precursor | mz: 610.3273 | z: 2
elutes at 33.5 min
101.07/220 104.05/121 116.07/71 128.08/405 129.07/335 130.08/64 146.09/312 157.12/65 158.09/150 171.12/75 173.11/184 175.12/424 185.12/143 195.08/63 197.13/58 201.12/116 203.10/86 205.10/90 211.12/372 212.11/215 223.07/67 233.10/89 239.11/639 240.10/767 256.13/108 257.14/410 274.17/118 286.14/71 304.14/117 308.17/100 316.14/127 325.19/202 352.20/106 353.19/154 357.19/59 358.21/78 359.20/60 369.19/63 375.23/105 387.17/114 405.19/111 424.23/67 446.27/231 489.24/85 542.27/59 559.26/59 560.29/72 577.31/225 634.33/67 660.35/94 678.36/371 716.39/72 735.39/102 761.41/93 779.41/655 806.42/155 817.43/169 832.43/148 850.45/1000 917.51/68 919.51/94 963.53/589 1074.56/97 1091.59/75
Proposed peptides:
1. QQIATTMATVR: secure, 99%
Elemental formula: C50H90N16O17S | Calculated monoisotopic mass: 1218.6391 Da | Precursor mass error: +0.8 ppm | Intensity explained: 56% | Bonds covered: 9 of 10 | From protein: Pyruvate dehydrogenase E1 component (aceE, Q8NNF6) | Location: 518-528 | Organism: Corynebacterium glutamicum | Neutral mass: 1218.640 Da
Interpreted peaks: 850.45 is y8, 240.10 is b2-NH3, 779.41 is y7, 239.11 is b2-H2O, 963.53 is y9, 175.12 is y1, 678.36 is y6, 446.27 is y4, 577.31 is y5, 101.07 is a1, 158.09 is y1-NH3, 832.43 is y8-H2O, 104.05 is imm(M), 201.12 is internal TV, 352.20 is b3-H2O, 375.23 is y3, 1074.56 is y10-NH3, 660.35 is y6-H2O, 761.41 is y7-H2O, 205.10 is internal TM-CO, 233.10 is internal TM, 203.10 is internal TT, 358.21 is y3-NH3, 1091.59 is y10, 560.29 is y5-NH3, 424.23 is b4-NH3

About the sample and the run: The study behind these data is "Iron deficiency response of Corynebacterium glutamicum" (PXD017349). The sample was prepared from Corynebacterium glutamicum ATCC 13032. Sample details: strain: ATCC 13032; genotype: wild type; material: cells; medium: glucose minimal medium; time: late exponential phase; treatment: regular iron; dose: 36 µM iron. Proteins were digested with trypsin. Mass spectrometer used: TripleTOF 6600.